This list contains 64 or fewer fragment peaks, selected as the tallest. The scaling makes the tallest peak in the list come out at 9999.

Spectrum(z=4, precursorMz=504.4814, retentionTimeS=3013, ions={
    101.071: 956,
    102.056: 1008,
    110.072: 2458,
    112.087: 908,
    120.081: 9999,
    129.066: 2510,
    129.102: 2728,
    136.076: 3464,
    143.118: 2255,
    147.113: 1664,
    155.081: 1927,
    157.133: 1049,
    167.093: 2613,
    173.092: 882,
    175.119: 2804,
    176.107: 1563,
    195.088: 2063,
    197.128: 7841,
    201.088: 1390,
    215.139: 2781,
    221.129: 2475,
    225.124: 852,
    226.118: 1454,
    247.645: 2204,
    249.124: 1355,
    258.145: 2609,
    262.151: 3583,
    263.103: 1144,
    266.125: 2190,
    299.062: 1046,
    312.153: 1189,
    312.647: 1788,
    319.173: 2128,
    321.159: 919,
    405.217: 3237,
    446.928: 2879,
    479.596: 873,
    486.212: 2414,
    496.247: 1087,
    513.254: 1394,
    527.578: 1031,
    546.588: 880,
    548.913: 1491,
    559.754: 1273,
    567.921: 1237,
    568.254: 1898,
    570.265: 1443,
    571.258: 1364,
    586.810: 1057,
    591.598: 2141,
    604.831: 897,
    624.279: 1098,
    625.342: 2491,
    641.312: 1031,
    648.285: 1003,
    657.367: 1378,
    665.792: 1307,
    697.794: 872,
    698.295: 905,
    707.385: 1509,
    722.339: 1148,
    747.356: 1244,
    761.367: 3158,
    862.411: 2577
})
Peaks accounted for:
mz,ion
175.119,y1 +R
262.151,y2 +S
319.173,y3 +G
513.254,y4 +H[Carbamidomethyl]
641.312,y5 +Q
321.159,y5^2+
559.754,y9^2+
624.279,y10^2+ +E
697.794,y11^2+ +M[Oxidation]
548.913,y13^3+ +HI
567.921,y14^3+ +G
591.598,y15^3+ +A
312.153,y5-H2O^2+
312.647,y5-NH3^2+
665.792,y11-CH4SO^2+
225.124,b2-H2O
102.056,a1
215.139,a2
266.125,internal-AGH
101.071,Imm-Q
110.072,Imm-H
112.087,Imm-R-NH3
120.081,Imm-F
568.254,y14^3+ iso1
698.295,y11^2+ iso1
Top candidate: EIAGHIM[Oxidation]EFSQDQH[Carbamidomethyl]GSR (highly likely)
Elemental formula: C83H127N27O30S
Theoretical neutral mass: 2013.8963 Da
Error: +0.1 ppm
Bond coverage: 11 of 16
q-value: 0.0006
Protein match: Pumilio homolog 1 (PUM1, Q14671)
Location: 848-864
Organism: Homo sapiens

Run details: Species of origin: Homo sapiens. Experimental condition: material: CD4+ T helper cells (TH0 culture); treatment: UV crosslinking; extract: oligo-dT RNA interactome capture eluate, RNase treated. For digestion, trypsin was used. Fragment spectra were generated by HCD and measured on Q Exactive HF.